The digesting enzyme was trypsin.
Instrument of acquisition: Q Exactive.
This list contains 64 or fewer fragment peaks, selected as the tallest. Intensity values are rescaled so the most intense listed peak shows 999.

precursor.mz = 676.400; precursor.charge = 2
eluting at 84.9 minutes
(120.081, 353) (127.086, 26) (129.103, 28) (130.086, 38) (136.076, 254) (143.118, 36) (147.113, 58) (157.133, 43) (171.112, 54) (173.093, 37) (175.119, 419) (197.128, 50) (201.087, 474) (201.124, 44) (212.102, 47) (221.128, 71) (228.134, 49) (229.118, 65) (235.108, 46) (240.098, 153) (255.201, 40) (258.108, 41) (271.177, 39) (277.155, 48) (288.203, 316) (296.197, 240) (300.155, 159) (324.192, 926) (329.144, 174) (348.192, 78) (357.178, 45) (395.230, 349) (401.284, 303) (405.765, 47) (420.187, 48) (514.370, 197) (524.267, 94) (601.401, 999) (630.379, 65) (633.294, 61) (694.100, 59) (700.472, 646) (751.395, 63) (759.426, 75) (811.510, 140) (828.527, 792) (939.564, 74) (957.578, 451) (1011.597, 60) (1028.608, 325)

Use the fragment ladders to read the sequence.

Given a precursor m/z of 676.400 and a charge of 2+, the neutral mass equals 1350.785 Da.

We read the y series from the C-terminus, starting from water plus a proton (19.018):
y1 175.119: +156.101 = R
y2 288.203: +113.084 = L/I
y3 401.284: +113.081 = L/I
y4 514.370: +113.086 = L/I
y5 601.401: +87.031 = S
y6 700.472: +99.071 = V
y7 828.527: +128.055 = Q
y8 957.578: +129.051 = E
y9 1028.608: +71.030 = A
MH+ minus the last y ion: 323.18 = a stretch that the mass alone does not identify

The b ions, taken from the N-terminus, build up from a proton (1.007):
b? 324.192: +323.185 = a stretch that the mass alone does not identify
b? 395.230: +71.038 = A
b? 524.267: +129.037 = E
b? 751.395: +227.128 = perhaps A + R, or L/I + N, or Q + V (order unknown)

Putting the steps together: <gap 323.185>AEQVSLLLR. This is not a full sequence. I and L are not distinguished.

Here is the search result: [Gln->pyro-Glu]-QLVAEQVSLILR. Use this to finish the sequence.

323.185: [Gln->pyro-Glu]-QLV, 323.185 by calculation
Its calculated mass is 1350.787 Da, and the precursor gives 1350.785.

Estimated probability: 99%
Matched peaks: VA-CO internal (143.118); VA internal (171.112); AE-CO internal (173.093); y(1) (175.119); a(2) (197.128); AE internal (201.087); SL internal (201.124); QV internal (228.134); EQ-H2O internal (240.098); EQ internal (258.108); y(2)-NH3 (271.177); y(2) (288.203); a(3) (296.197); VAE internal (300.155); b(3) (324.192); AEQ internal (329.144); EQV internal (357.178); b(4) (395.230); y(3) (401.284); y(7)-H2O++ (405.765); y(4) (514.370); b(5) (524.267); y(5) (601.401); y(6) (700.472); b(7) (751.395); y(7)-NH3 (811.510); y(7) (828.527); y(8)-H2O (939.564); y(8) (957.578); y(9) (1028.608)